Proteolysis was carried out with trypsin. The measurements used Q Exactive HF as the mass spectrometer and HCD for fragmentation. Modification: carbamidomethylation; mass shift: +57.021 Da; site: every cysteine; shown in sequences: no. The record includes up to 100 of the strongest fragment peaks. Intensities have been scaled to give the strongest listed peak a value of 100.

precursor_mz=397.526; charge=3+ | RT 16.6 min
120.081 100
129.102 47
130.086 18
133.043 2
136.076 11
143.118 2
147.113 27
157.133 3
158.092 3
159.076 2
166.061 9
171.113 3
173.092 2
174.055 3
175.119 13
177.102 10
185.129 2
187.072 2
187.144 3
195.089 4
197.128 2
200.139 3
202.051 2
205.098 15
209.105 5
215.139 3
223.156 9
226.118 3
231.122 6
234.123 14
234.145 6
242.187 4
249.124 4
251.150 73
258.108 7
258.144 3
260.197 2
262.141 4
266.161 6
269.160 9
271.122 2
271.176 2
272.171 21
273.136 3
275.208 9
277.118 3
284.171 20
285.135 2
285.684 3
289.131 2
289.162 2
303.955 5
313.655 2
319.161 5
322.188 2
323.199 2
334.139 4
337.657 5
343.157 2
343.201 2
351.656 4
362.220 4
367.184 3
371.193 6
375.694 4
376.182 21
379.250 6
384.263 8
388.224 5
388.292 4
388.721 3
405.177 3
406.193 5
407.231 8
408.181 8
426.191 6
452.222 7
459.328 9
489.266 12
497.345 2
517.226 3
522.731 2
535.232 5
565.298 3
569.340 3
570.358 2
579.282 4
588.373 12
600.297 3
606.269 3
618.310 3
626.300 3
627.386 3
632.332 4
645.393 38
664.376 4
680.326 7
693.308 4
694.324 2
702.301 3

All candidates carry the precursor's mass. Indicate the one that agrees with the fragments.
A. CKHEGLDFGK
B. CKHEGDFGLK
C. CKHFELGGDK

C fits best. The b and y ion matches total 4 for A, 5 for B and 11 for C.

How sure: 0.99
Peak annotations: 120.08 -> immonium F | 129.10 -> y1-H2O | 130.09 -> y1-NH3 | 133.04 -> a1 | 147.11 -> y1 | 262.14 -> y2 | 271.12 -> b2-H2O | 289.13 -> b2 | 319.16 -> y3 | 351.66 -> b5²⁺ | 376.18 -> y4 | 408.18 -> b3-H2O | 426.19 -> b3 | 489.27 -> y5 | 522.73 -> b9²⁺ | 600.30 -> y6-H2O | 618.31 -> y6 | 702.30 -> b5
Likely interfering peptide: FGEALKK [z=2] - 205.10 -> b2 | 275.21 -> y2 | 334.14 -> b3 | 388.29 -> y3 | 405.18 -> b4 | 459.33 -> y4 | 588.37 -> y5 | 645.39 -> y6